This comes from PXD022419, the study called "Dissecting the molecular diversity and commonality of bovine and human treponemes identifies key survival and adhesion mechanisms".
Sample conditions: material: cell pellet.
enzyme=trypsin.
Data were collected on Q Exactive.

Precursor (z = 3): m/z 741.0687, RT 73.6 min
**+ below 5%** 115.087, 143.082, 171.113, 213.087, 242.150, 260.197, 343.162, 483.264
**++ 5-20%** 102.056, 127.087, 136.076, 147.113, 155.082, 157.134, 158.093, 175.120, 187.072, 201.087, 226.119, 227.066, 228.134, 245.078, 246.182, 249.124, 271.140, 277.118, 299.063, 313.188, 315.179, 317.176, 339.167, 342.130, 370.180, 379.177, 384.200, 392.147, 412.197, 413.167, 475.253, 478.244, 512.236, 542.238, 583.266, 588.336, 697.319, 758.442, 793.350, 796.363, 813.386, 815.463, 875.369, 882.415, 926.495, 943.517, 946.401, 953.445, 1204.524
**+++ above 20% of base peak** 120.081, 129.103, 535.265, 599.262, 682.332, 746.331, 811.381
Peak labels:
imm. E: 102.056
a2: 129.103
y1: 147.113
y2: 246.182
b3: 271.140
y5: 475.253
y6: 588.336
y8: 758.442
y9: 815.463
y10-NH3: 926.495
y10: 943.517
Likeliest peptide: GVNPDEAVAIGAAIQGGILGGDVK - fairly confident
Mods: none
Formula: C96H161N27O33
Mass error: +4.2 ppm
Matched intensity: 18%
Backbone bonds with an ion: 8 of 23
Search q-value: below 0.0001
Order not fixed by the main ion series: G1-N3, P4-I14, G17-I18, G20-D22
Looks chimeric with: GPAWSNSLFEDAAEFGYGM(+15.99)R, 3+, precursor 741.00. Ions: b2 155.082, y1 175.120, b3 226.119, y3 379.177, b4 412.197, y4 542.238, y5 599.262, y6 746.331, b8 813.386, y7 875.369, b11 1204.524